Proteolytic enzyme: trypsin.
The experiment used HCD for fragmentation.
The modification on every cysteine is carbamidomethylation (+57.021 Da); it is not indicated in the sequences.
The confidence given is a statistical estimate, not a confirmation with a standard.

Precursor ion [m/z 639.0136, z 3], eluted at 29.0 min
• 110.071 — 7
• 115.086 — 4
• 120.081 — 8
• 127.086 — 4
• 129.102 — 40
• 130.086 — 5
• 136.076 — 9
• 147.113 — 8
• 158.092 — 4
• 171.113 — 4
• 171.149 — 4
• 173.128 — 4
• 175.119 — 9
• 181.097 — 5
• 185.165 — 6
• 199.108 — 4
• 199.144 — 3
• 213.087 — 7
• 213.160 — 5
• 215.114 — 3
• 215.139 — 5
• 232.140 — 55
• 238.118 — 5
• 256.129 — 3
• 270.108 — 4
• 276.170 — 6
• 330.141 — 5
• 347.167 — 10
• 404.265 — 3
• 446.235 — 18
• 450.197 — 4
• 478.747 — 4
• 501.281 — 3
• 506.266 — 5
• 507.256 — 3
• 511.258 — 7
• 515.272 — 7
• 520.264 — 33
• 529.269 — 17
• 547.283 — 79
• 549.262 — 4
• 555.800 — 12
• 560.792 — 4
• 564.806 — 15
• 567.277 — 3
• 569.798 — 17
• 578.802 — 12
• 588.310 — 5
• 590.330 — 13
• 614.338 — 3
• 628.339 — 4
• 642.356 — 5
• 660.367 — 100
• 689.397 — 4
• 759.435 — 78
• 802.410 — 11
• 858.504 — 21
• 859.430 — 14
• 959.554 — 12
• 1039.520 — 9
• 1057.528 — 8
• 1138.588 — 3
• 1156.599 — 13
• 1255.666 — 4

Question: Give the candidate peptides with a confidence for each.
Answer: KFKDAPDGPTVVLTVDGR
Conf.: very high, 99%
Alternatives: n/a

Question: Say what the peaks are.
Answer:
immonium F	120.081
y(1)-NH3	158.092
internal PT-CO	171.113
internal VV-CO	171.149
y(1)	175.119
internal PT-H2O	181.097
internal VL-CO	185.165
internal PT	199.108
internal VV	199.144
internal PD	213.087
internal VL	213.160
y(2)-NH3	215.114
internal LT	215.139
y(2)	232.140
internal GPT-H2O	238.118
internal GPT	256.129
internal PDG	270.108
b(2)	276.170
y(3)-NH3	330.141
y(3)	347.167
b(3)	404.265
y(4)	446.235
b(9)(2+)	478.747
b(4)-H2O	501.281
b(10)-H2O(2+)	520.264
b(10)(2+)	529.269
y(5)	547.283
internal PDGPTV	567.277
b(11)-H2O(2+)	569.798
b(11)(2+)	578.802
b(5)	590.330
b(12)(2+)	628.339
y(6)-H2O	642.356
y(6)	660.367
y(7)	759.435
b(7)	802.410
y(8)	858.504
b(8)	859.430
y(9)	959.554
b(10)-H2O	1039.520
b(10)	1057.528
b(11)-H2O	1138.588
b(11)	1156.599
b(12)	1255.666

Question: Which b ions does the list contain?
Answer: b2, b3, b5, b7, b8, b9, b10, b11 and b12.

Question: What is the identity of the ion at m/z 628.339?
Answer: Peak at m/z 628.339, assigned b(12)(2+): the first 12 residues (KFKDAPDGPTVV), charge 2+.